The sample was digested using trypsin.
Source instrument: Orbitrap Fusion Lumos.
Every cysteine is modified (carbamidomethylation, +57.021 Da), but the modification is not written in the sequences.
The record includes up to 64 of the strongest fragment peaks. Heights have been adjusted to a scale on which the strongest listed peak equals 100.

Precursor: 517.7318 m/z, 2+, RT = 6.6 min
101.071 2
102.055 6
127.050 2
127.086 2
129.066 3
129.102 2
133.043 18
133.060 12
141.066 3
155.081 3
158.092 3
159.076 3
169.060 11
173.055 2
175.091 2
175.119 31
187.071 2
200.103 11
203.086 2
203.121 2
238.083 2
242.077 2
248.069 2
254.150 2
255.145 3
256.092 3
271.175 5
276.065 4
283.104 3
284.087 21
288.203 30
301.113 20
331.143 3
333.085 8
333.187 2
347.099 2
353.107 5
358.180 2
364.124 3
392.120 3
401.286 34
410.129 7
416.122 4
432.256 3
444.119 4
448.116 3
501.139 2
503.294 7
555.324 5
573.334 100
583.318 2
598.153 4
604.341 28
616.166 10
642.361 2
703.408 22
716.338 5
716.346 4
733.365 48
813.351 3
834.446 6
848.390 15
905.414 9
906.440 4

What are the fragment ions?
a1 102.055; imm. C(cam) 133.043; y1-NH3 158.092; a2 159.076; b2-H2O 169.060; int(GD) 173.055; y1 175.119; b2 187.071; int(DC-CO) 248.069; y2-NH3 271.175; int(DC) 276.065; b3-H2O 284.087; y2 288.203; int(GDC) 333.085; y6-H2O++ 358.180; y3 401.286; b4-H2O 444.119; int(DCGD) 448.116; b5-H2O 501.139; y5-H2O 555.324; y5 573.334; b6-H2O 616.166; y6-NH3 716.338; y6 733.365; y7 848.390; y8 905.414

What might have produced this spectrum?
* EGDCGDILR | 99%

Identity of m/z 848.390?
m/z 848.390 is identified as y7, representing the last 7 residues (DCGDILR), charge 1+.